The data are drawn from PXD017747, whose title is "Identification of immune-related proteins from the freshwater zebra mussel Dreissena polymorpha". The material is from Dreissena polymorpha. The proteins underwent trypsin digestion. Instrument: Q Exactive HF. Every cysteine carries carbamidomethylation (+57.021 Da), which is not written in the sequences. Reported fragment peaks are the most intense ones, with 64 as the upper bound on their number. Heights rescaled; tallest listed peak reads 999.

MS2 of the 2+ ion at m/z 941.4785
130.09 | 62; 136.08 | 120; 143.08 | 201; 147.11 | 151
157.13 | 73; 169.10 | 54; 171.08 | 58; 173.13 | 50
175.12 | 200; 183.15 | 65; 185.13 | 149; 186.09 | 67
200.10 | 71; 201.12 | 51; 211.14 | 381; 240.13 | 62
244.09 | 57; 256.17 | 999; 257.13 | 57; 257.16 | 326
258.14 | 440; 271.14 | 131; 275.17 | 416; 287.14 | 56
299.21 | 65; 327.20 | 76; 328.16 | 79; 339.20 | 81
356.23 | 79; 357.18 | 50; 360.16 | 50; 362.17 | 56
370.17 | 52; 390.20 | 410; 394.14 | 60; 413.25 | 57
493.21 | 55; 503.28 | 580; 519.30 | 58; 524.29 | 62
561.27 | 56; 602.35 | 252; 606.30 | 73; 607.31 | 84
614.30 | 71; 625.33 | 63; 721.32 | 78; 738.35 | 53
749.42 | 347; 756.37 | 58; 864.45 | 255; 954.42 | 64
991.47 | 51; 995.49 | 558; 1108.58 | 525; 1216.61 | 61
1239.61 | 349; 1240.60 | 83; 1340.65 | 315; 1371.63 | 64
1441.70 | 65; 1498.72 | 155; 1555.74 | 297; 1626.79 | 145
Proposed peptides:
1) AALAGGTTMIMDFVLDQK [99%]
Mods: none; Chemical formula: C82H136N20O26S2; Precursor mass error: +2.6 ppm; Share of listed intensity explained: 76%; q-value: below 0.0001; Species: Dreissena polymorpha; Precursor neutral mass: 1880.942 Da; Order not shown by the fragments: none
Peak assignments: {"b3": 256.17, "y4": 503.28, "y8": 995.49, "y9": 1108.58, "y2-NH3": 258.14, "y2": 275.17, "y3": 390.20, "y10": 1239.61, "y6": 749.42, "y2-H2O": 257.16, "y11": 1340.65, "y14": 1555.74, "y7": 864.45, "y5": 602.35, "b2": 143.08, "y13": 1498.72, "y1": 147.11, "int. AL": 185.13, "y15": 1626.79, "b4": 327.20, "int. AL-CO": 157.13, "int. AGG": 186.09, "y12": 1441.70, "a4": 299.21, "b8-H2O": 625.33, "b7-H2O": 524.29, "y1-NH3": 130.09, "int. MDF": 394.14, "b9-H2O": 756.37, "int. DQ": 244.09, "int. AGGT": 287.14, "int. DFV": 362.17, "int. MDFV": 493.21, "int. LDQ": 357.18, "int. IMD": 360.16}